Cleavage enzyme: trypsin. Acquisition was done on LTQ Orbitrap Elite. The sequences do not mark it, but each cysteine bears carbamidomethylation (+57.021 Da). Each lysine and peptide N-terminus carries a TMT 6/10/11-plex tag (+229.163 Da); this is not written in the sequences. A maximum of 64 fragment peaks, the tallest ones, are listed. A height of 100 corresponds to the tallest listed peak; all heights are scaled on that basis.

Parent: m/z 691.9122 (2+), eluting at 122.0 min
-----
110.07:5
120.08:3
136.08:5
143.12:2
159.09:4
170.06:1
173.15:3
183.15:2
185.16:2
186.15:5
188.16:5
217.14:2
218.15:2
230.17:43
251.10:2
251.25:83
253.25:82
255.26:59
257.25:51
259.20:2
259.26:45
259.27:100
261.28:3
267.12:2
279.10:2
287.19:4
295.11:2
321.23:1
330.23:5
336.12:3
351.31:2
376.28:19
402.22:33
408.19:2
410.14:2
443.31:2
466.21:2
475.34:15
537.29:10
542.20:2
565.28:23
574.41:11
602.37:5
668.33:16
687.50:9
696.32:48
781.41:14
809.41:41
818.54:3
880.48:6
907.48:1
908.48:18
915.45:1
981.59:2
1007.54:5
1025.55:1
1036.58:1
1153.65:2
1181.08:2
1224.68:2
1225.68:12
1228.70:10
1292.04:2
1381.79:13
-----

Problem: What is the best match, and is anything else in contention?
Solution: GDYMLVVK
Estimated confidence: 99%

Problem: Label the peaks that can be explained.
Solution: {"imm Y": 136.08, "intact tag": 230.17, "a_1": 259.20, "b_1": 287.19, "y_1": 376.28, "b_2": 402.22, "int. YML": 408.19, "int. DYM": 410.14, "y_2": 475.34, "a_3": 537.29, "b_3": 565.28, "y_3": 574.41, "a_4": 668.33, "y_4": 687.50, "b_4": 696.32, "a_5": 781.41, "b_5": 809.41, "y_5": 818.54, "a_6": 880.48, "b_6": 908.48, "y_6": 981.59, "b_7": 1007.54}

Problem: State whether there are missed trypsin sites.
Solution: None present.

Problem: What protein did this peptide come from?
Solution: Calponin-homology (CH) domain-containing protein (MGAL_10B092334B, A0A8B6CEG0), residues 2707 to 2714.

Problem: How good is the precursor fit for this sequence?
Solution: Theoretical m/z 691.9095; mass error +3.9 ppm.

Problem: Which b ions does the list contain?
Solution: b1, b2, b3, b4, b5, b6 and b7.